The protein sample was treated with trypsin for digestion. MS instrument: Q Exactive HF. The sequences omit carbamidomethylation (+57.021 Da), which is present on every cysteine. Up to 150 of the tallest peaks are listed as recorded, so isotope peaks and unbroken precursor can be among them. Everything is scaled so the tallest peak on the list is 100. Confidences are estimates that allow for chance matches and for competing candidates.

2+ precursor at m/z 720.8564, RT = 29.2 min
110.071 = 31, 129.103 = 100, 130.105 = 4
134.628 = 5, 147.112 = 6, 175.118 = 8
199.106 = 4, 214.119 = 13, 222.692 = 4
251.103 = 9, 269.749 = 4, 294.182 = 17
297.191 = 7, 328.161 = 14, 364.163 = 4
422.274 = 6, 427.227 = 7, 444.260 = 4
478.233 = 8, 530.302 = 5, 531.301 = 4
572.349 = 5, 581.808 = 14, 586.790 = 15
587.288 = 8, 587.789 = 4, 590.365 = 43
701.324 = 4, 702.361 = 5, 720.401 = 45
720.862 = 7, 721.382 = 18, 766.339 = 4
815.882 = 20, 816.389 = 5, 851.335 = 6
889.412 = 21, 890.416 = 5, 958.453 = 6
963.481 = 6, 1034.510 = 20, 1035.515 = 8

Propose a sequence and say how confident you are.
- DYKAEEDPAKFK - 0.99

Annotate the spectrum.
* 147.112 = y1
* 294.182 = y2
* 422.274 = y3
* 590.365 = y5
* 963.481 = y8
* 1034.510 = y9
* 581.808 = y10(2+)
* 478.233 = b4
* 851.335 = b7
* 129.103 = y1-H2O
* 251.103 = a2
* 297.191 = int. PAK
* 444.260 = int. PAKF
* 130.105 = y1-H2O isotope
* 1035.515 = y9 isotope

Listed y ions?
y1, y2, y3, y5, y8, y9 and y10.

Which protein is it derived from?
Phosphatidylinositol transfer protein alpha isoform (PITPNA, Q00169), residues 153 to 164.

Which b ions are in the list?
b4 and b7.

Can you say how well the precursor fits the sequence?
Calculation gives m/z 720.8539, hence an error of +3.5 ppm.